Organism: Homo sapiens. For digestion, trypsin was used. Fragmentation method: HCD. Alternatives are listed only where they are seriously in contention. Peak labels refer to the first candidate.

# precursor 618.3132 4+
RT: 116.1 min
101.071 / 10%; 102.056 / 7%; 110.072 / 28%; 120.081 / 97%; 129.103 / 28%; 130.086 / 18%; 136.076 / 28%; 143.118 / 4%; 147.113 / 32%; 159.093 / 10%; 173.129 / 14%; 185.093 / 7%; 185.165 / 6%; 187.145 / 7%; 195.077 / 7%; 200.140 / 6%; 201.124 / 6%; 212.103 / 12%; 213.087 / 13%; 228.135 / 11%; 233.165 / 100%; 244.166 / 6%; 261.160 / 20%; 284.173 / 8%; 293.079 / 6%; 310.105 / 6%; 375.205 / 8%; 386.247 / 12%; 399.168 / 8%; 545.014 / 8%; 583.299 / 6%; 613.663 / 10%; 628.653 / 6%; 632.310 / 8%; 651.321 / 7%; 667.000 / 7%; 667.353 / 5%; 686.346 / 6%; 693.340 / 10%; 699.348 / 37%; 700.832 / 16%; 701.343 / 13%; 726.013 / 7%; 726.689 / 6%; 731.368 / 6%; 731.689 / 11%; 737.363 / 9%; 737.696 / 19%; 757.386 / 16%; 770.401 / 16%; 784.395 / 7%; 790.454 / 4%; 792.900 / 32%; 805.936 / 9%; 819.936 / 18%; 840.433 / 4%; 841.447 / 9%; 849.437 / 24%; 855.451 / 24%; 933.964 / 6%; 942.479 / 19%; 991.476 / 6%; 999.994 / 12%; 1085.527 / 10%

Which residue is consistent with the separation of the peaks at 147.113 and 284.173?
Difference 137.060, in line with histidine (H) (residue mass 137.059).

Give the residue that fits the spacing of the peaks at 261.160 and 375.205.
Delta = 114.045; match: asparagine (N) (residue mass 114.043).

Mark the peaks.
147.113 y1, 284.173 y2, 699.348 y6, 632.310 y11(2+), 700.832 y12(2+), 757.386 y13(2+), 792.900 y14(2+), 849.437 y15(2+), 942.479 y16(2+), 628.653 y16(3+), 999.994 y17(2+), 667.000 y17(3+), 737.363 y19(3+), 261.160 b2, 375.205 b3, 129.103 y1-H2O, 130.086 y1-NH3, 784.395 y14-NH3(2+), 840.433 y15-H2O(2+), 933.964 y16-NH3(2+), 991.476 y17-NH3(2+), 1085.527 b19-NH3(2+), 233.165 a2, 185.093 internal PD-CO, 200.140 internal IN-CO, 212.103 internal NP, 213.087 internal PD, 228.135 internal IN, 399.168 internal PDW, 101.071 imm Q, 102.056 imm E, 110.072 imm H, 120.081 imm F, 136.076 imm Y, 159.093 imm W, 737.696 y19(3+) M+1

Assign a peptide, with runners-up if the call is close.
FINPDWIALHTSRGYESQAHK - secure, 99%

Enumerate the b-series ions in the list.
b2 and b3.

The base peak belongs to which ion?
The m/z 233.165 peak is a2, meaning the first 2 residues (FI), charge 1+, minus CO.

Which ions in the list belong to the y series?
y1, y2, y6, y11, y12, y13, y14, y15, y16, y17 and y19.